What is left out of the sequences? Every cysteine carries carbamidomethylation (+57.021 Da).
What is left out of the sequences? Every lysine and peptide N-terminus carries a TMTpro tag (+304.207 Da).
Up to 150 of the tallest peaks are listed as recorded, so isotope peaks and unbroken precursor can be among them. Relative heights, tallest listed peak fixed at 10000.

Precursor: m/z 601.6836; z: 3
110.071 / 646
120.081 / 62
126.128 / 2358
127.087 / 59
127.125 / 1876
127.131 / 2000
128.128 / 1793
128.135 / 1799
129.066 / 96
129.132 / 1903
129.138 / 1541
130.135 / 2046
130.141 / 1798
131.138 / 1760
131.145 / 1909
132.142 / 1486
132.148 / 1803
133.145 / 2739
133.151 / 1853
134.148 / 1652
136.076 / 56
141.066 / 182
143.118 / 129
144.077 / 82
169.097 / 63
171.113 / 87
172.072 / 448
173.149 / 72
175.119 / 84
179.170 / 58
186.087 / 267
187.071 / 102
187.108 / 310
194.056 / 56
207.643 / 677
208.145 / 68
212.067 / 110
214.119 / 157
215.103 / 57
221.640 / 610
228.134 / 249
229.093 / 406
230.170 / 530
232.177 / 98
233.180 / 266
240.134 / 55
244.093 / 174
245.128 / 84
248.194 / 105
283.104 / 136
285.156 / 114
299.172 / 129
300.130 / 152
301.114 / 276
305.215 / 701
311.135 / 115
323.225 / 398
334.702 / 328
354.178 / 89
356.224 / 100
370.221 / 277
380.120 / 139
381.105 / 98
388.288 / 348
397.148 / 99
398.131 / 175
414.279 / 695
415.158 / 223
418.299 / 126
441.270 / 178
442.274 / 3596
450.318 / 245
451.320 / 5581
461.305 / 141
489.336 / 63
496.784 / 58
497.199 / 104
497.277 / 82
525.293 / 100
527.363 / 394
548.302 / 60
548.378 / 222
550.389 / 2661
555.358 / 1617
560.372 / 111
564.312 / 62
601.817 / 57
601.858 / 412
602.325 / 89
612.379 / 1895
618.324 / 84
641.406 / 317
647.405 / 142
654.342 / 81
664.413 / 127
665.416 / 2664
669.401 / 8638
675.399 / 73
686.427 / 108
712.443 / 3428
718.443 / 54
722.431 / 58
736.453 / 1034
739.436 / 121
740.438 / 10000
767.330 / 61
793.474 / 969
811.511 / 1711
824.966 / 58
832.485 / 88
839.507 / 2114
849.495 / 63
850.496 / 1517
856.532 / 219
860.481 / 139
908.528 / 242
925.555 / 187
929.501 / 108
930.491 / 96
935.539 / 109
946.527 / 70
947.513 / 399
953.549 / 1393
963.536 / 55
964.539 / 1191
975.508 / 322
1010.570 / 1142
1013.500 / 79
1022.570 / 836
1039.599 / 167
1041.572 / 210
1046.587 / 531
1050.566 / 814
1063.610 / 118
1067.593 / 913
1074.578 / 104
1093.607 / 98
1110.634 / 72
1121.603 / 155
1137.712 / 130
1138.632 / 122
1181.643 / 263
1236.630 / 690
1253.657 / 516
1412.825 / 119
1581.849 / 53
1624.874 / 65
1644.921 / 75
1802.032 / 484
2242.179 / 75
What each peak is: b5 (740.438); b4 (669.401); y1 (451.320); b1 (442.274); a5 (712.443); reporter (133.145); y3 (665.416); y2 (550.389); reporter (126.128); b6 (839.507); reporter (130.135); reporter (127.131); reporter (131.145); reporter (129.132); b3 (612.379); reporter (127.125); reporter (133.151); reporter (132.148); reporter (128.135); reporter (130.141); reporter (128.128); reporter (131.138); a6 (811.511); reporter (134.148); b2 (555.358); reporter (129.138); y6 (850.496); reporter (132.142); b7 (953.549); y7 (964.539); b8 (1010.570); y4 (736.453); y5 (793.474); b9 (1067.593); b9-NH3 (1050.566); cleaved tag (305.215); a1 (414.279); b11-NH3 (1236.630); imm H (110.071); b1++ (221.640); y8-NH3 (1046.587); b11 (1253.657); int NG (172.072); int NGG (229.093); y7-NH3 (947.513); a2 (527.363); a4 (641.406); int DV-CO (187.108); int GGAD (301.114); int GGA (186.087); int LGG (228.134); a7 (925.555); int GAD (244.093); a9 (1039.599); int VN (214.119); b10-NH3 (1121.603); int NGGA (300.130); y3-H2O (647.405); int LG-CO (143.118); int LGGA (299.172); b10 (1138.632); y8 (1063.610); int AVN (285.156); b7-H2O (935.539); int AD (187.071); b9-H2O++ (525.293); int GA (129.066); y6-H2O (832.485); int LG (171.113); b11-H2O++ (618.324); int NG-CO (144.077); b8-NH3++ (497.277); a10 (1110.634); y7-H2O (946.527); b5-H2O (722.431); b8-H2O++ (496.784); int DV (215.103); y4-H2O (718.443)
Rank 1: HLGGAVNGGADVK (99%)
Modifications: only the fixed ones
Cleavages seen: 12 of 12
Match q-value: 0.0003
Organism: Rattus norvegicus
Measured neutral mass: 1802.029 Da

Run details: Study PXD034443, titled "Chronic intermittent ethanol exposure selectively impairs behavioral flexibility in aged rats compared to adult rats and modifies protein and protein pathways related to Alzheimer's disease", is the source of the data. The sample originates from Rattus norvegicus. Sample conditions: material: hippocampus; time: young adult (8 weeks old at start); tmt mix: ethanol gavage and water gavage rats; fraction: 4. Protease: trypsin. MS used: Q Exactive HF.